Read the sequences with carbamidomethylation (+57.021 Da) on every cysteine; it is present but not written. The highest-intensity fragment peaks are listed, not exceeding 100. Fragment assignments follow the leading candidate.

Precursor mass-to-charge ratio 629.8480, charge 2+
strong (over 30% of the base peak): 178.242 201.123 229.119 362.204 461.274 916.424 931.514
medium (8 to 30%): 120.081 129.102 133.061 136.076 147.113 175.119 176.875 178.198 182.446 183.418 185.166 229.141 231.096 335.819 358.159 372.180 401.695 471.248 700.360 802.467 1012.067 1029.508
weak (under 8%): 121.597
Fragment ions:
201.123: a2
229.119: b2
931.514: y8
461.274: y4
362.204: y3
147.113: y1
129.102: y1-H2O
802.467: y7
372.180: int(EEL)
471.248: int(LVEE)
358.159: int(VEE)
Potential peptides:
  DLVEELVVTNK	99%
Chemical formula: C55H95N13O20; Calculated monoisotopic mass: 1257.6816 Da; Precursor error: -0.1 ppm; Bonds covered: 6 of 10; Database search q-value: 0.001; Source protein: Uncharacterized protein LOC113501329 (LOC113501329, A0A7E5WBZ6); Protein's organism: Trichoplusia ni; Measured neutral mass: 1257.681 Da

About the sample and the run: The study covers Spodoptera frugiperda and Trichoplusia ni. Sample conditions: strain: High Five; material: cells; extract: tryptic peptides, high pH reversed-phase prefractionated; method: MaxQuant Andromeda peak list, HCD FTMS. Protein cleavage by trypsin. Processing: isotope clusters collapsed and converted to charge 1; other peaks left as measured.